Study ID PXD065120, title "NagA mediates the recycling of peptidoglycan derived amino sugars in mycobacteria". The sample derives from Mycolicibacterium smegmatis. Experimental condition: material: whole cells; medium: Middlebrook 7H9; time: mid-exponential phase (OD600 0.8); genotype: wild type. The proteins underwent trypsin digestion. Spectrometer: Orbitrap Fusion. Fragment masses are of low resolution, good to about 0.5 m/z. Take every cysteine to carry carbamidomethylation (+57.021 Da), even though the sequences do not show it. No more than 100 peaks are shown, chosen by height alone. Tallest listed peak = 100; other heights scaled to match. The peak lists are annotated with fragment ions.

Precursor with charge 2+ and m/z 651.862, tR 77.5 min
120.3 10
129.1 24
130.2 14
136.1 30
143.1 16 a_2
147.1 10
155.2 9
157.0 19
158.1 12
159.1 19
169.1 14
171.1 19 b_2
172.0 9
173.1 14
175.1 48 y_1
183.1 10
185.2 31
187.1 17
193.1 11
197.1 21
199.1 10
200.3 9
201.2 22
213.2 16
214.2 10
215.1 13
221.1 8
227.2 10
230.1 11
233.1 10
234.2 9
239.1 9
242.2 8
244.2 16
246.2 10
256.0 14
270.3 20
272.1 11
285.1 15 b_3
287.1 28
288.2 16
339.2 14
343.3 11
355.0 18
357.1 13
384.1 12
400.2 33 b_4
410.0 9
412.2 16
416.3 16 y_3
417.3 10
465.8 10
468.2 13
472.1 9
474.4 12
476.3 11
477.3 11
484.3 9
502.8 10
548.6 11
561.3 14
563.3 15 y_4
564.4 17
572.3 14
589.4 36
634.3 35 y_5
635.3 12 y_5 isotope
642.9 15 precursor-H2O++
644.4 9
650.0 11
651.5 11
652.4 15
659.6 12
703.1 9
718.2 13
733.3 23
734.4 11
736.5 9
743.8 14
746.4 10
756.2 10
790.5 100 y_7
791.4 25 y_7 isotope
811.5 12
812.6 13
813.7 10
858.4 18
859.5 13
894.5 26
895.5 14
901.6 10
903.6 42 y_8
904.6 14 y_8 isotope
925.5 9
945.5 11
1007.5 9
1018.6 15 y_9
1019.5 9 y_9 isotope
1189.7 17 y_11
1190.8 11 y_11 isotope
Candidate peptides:
- IGNDLGVAFQLR (99%)
Elemental formula: C58H95N17O17
Monoisotopic mass: 1301.7092 Da
Bond coverage: 9 of 11
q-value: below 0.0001
Neutral mass: 1301.709 Da
Stretches of unproven order: G6-V7, Q10-L11